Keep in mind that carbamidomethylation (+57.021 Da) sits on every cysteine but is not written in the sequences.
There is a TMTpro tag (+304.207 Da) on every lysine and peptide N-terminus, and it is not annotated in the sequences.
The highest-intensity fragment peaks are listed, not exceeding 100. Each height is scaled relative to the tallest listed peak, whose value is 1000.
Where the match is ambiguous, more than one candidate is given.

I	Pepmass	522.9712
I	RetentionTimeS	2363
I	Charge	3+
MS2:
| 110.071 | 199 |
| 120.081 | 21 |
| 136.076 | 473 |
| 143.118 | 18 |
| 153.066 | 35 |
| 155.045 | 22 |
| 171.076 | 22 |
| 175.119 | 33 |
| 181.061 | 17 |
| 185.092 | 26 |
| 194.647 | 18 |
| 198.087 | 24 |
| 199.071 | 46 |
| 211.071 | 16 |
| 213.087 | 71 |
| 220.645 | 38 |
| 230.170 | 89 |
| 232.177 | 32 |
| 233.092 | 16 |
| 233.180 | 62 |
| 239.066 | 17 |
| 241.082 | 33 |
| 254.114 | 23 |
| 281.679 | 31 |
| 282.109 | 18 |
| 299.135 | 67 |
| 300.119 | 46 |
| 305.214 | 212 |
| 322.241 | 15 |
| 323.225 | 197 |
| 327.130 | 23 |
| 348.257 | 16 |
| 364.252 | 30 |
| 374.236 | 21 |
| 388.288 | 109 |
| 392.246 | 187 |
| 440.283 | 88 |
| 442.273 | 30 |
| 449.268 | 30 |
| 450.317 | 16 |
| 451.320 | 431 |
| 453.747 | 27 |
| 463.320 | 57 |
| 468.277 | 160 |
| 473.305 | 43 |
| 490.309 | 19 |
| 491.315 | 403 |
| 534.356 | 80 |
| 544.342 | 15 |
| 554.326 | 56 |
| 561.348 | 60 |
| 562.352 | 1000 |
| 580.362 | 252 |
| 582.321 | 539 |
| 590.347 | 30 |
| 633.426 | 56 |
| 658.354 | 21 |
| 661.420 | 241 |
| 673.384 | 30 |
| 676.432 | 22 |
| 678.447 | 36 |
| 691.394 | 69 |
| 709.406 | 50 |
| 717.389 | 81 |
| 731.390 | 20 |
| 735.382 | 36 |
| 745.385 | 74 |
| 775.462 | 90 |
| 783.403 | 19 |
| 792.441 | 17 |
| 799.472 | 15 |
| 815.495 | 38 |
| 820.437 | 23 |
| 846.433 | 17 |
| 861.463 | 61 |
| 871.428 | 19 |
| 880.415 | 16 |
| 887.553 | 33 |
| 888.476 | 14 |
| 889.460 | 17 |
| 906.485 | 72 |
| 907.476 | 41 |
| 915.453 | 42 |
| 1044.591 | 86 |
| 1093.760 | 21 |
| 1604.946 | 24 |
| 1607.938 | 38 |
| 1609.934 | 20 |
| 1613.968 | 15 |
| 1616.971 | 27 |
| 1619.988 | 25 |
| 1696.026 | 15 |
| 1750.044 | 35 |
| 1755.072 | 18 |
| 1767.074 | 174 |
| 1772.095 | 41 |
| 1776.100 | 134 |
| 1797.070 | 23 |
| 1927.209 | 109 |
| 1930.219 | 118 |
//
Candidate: no confident match
Observed mass: 1565.892 Da

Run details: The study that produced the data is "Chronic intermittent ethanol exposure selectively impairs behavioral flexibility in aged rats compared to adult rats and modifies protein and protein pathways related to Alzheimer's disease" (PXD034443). This one is from Rattus norvegicus. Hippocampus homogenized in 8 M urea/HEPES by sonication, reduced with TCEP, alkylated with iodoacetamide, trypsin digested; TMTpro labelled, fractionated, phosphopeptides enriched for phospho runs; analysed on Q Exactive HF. The sample: material: hippocampus; time: aged (70 weeks old at start); tmt mix: ethanol gavage and water gavage rats; fraction: 22. The digesting enzyme was trypsin. MS used: Q Exactive HF.